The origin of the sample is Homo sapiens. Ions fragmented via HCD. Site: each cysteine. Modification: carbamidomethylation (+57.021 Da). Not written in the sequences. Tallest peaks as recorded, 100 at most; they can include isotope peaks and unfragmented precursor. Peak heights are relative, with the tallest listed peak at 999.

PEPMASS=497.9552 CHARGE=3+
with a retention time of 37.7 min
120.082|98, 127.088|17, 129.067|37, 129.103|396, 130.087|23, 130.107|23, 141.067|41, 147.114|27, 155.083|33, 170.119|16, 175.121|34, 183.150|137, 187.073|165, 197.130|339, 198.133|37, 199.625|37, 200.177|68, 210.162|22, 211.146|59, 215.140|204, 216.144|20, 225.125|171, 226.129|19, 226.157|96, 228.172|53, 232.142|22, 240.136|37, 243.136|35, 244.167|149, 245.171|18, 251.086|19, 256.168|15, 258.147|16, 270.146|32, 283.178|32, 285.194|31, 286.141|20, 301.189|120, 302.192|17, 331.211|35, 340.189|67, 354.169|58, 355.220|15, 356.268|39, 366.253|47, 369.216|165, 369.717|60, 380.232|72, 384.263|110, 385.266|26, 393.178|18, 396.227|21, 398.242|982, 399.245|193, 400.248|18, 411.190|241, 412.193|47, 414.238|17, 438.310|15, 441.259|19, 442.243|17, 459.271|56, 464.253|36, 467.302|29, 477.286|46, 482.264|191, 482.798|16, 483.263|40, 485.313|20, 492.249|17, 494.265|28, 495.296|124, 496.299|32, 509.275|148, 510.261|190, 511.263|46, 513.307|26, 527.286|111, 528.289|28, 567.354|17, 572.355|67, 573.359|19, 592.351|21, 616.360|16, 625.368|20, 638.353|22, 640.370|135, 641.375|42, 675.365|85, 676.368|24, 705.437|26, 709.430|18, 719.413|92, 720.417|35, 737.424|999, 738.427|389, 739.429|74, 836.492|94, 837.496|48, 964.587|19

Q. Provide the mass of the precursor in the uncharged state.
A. With 1.00728 as the proton mass, (m/z − 1.00728) × 3 = 1490.844 Da.

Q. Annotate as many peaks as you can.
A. 147.11 (y1 +K), 244.17 (y2 +P), 301.19 (y3 +G), 398.24 (y4 +P), 199.63 (y4++), 527.29 (y5 +E), 640.37 (y6 +L), 737.42 (y7 +P), 369.22 (y7++), 836.49 (y8 +V), 964.59 (y9 +K), 482.80 (y9++), 625.37 (y12++ +EGV), 243.14 (b2 +EL), 129.10 (y1-H2O), 130.09 (y1-NH3), 226.16 (y2-H2O), 283.18 (y3-H2O), 380.23 (y4-H2O), 509.28 (y5-H2O), 719.41 (y7-H2O), 616.36 (y12-H2O++), 225.13 (b2-H2O), 354.17 (b3-H2O), 411.19 (b4-H2O), 510.26 (b5-H2O), 638.35 (b6-H2O), 215.14 (a2), 127.09 (int PG-CO), 155.08 (int PG), 183.15 (int PL-CO), 187.07 (int EG), 197.13 (int VP), 200.18 (int VK-CO), 211.15 (int PL), 228.17 (int VK), 285.19 (int GVK), 286.14 (int EGV), 340.19 (int PLE), 384.26 (int GVKV), 414.24 (int EGVK), 438.31 (int KVPL), 494.27 (int PLEPG), 130.11 (y1-H2O M+1), 198.13 (int VP M+1), 216.14 (a2 M+1), 226.13 (b2-H2O M+1), 245.17 (y2 M+1), 302.19 (y3 M+1), 369.72 (y7++ M+1), 385.27 (int GVKV M+1), 399.25 (y4 M+1), 400.25 (y4 M+2), 412.19 (b4-H2O M+1), 511.26 (b5-H2O M+1), 528.29 (y5 M+1), 641.38 (y6 M+1), 720.42 (y7-H2O M+1), 738.43 (y7 M+1), 739.43 (y7 M+2), 837.50 (y8 M+1)

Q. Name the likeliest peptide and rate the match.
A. ELEGVKVPLEPGPK
Match confidence: near certain, 99%